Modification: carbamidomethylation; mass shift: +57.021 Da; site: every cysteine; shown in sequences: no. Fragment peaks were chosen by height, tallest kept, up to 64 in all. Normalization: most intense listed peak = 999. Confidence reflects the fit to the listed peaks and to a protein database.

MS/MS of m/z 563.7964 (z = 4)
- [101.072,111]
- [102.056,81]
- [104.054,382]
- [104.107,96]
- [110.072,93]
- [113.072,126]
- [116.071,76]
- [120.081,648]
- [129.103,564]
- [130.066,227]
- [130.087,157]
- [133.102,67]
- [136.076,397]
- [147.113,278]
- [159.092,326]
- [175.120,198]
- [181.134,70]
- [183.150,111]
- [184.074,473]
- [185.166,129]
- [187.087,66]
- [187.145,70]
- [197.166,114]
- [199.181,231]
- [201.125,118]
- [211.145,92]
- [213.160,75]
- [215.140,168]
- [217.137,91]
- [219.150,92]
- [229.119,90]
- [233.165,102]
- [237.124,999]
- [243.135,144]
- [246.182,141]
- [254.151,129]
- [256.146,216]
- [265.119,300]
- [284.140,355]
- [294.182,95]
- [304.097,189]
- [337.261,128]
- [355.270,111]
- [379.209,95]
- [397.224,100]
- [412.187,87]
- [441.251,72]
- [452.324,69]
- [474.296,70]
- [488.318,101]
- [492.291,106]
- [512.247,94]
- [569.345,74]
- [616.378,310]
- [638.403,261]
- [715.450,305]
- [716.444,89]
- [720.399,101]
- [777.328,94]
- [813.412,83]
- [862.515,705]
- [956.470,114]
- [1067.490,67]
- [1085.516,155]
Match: KLLPWLDGMLEE[Methyl]DEKFFK [0.75] or KLLPWLDGMLE[Methyl]EDEKFFK [0.05] or KLLPWLDGMLEEDE[Methyl]KFFK [0.05]
Localization is not certain.
Neutral mass: 2251.156 Da
What each peak is for the first candidate:
- [101.072,111] ?
- [102.056,81] immonium E
- [104.054,382] immonium M
- [104.107,96] ?
- [110.072,93] ?
- [113.072,126] ?
- [116.071,76] ?
- [120.081,648] immonium F
- [129.103,564] y1-H2O
- [130.066,227] ?
- [130.087,157] y1-NH3
- [133.102,67] ?
- [136.076,397] ?
- [147.113,278] y1
- [159.092,326] immonium W
- [175.120,198] ?
- [181.134,70] ?
- [183.150,111] ?
- [184.074,473] ?
- [185.166,129] ?
- [187.087,66] ?
- [187.145,70] ?
- [197.166,114] ?
- [199.181,231] ?
- [201.125,118] ?
- [211.145,92] ?
- [213.160,75] ?
- [215.140,168] ?
- [217.137,91] ?
- [219.150,92] ?
- [229.119,90] ?
- [233.165,102] ?
- [237.124,999] ?
- [243.135,144] ?
- [246.182,141] ?
- [254.151,129] ?
- [256.146,216] ?
- [265.119,300] ?
- [284.140,355] ?
- [294.182,95] y2
- [304.097,189] internal DGM
- [337.261,128] b3-H2O
- [355.270,111] b3
- [379.209,95] ?
- [397.224,100] internal LPW
- [412.187,87] ?
- [441.251,72] y3
- [452.324,69] b4
- [474.296,70] ?
- [488.318,101] ?
- [492.291,106] ?
- [512.247,94] internal PWLD
- [569.345,74] y4
- [616.378,310] ?
- [638.403,261] b5
- [715.450,305] ?
- [716.444,89] ?
- [720.399,101] ?
- [777.328,94] ?
- [813.412,83] y6
- [862.515,705] ?
- [956.470,114] y7
- [1067.490,67] ?
- [1085.516,155] y8

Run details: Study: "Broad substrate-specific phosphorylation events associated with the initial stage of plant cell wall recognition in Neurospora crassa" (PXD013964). Organism: Neurospora crassa. Sample conditions: strain: FGSC 2489; genotype: wild type; medium: Vogel's salts, pre-grown on 2% sucrose; treatment: D-xylose; dose: 2 mM; time: 2 minute. Protease: trypsin. The data come from Q Exactive.